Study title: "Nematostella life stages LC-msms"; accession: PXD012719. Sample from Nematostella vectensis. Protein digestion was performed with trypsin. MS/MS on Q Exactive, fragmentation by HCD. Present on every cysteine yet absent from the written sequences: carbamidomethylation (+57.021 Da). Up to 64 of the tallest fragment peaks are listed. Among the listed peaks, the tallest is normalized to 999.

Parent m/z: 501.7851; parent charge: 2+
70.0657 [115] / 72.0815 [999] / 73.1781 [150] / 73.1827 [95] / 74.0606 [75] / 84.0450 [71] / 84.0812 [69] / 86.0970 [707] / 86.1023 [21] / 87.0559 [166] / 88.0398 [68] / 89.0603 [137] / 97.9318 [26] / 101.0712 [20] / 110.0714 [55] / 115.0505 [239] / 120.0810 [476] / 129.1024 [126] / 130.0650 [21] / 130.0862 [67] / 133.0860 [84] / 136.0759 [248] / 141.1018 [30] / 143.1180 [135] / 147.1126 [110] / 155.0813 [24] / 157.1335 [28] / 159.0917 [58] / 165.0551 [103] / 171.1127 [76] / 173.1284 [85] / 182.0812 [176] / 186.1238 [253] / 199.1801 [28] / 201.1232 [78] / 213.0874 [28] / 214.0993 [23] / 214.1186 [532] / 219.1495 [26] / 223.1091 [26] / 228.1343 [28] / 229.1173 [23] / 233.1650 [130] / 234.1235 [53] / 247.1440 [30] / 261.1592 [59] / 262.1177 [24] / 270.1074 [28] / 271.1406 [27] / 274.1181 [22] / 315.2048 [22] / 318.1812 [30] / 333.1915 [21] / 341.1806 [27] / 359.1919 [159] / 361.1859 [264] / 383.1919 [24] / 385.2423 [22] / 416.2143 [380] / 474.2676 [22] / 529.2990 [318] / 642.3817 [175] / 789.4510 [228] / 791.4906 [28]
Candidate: [+43.0058]-AVFIIGPDK
Conf.: strong, 85%
PTMs: carbamylation on the N-terminus; Backbone bonds with an ion: 7 of 8; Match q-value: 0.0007; Source protein: Thioredoxin domain-containing protein (NEMVEDRAFT_v1g234225, A7RMT9); Residues: 132-140; Organism: Nematostella vectensis; Observed mass: 1001.556 Da
Ions assigned: 72.08 V immonium, 86.10 L/I immonium, 214.12 b2+, 120.08 F immonium, 416.21 y4+, 529.30 y5+, 361.19 b3+, 186.12 a2+, 115.05 b1+, 789.45 y7+, 642.38 y6+, 87.06 a1+, 359.19 y3+, 143.12 internal-IG-CO, 233.17 internal-FI-CO, 129.10 y1-H2O+, 70.07 P immonium, 147.11 y1+, 171.11 internal-IG, 84.08 K-NH3 immonium, 88.04 D immonium, 130.09 y1-NH3+, 261.16 internal-FI, 247.14 internal-VF, 213.09 internal-PD, 270.11 internal-GPD, 341.18 y3-H2O+, 219.15 internal-VF-CO, 155.08 internal-GP, 383.19 internal-IGPD, 474.27 b4+, 333.19 a3+